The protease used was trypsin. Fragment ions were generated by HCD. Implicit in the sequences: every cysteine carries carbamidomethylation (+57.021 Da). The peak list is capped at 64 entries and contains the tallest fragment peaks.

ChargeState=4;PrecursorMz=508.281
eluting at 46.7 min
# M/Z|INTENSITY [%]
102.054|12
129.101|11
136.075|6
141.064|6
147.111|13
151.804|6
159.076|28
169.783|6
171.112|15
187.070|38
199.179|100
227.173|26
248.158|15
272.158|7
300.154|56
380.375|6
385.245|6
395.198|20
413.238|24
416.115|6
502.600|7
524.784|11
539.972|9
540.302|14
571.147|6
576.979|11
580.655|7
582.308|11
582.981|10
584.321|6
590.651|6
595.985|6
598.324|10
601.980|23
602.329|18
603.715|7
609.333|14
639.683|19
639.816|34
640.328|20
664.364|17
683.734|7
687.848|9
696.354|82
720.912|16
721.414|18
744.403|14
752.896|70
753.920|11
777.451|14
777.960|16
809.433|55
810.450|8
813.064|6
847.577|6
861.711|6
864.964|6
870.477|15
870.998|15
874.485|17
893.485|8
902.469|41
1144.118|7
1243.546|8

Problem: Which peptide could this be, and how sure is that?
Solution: LLGELLLDRHNFTIM[Oxidation]TK
Confidence: 99%

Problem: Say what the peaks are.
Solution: 147.11 -> y1, 248.16 -> y2, 395.20 -> y3, 609.33 -> y5, 582.31 -> y9++, 639.82 -> y10++, 696.35 -> y11++, 752.90 -> y12++, 809.43 -> y13++, 539.97 -> y13+++, 582.98 -> y14+++, 902.47 -> y15++, 601.98 -> y15+++, 639.68 -> y16+++, 227.17 -> b2, 413.24 -> b4, 129.10 -> y1-H2O, 687.85 -> y11-NH3++, 864.96 -> y14-H2O++, 870.48 -> y15-CH4SO++, 893.49 -> y15-H2O++, 199.18 -> a2, 385.25 -> a4, 159.08 -> internal GE-CO, 171.11 -> internal LG, 187.07 -> internal GE, 300.15 -> internal LGE, 102.05 -> immonium E, 540.30 -> y13+++ M+1

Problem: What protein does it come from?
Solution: Calcium-binding protein 39 (CAB39, Q9Y376), residues 232 to 248.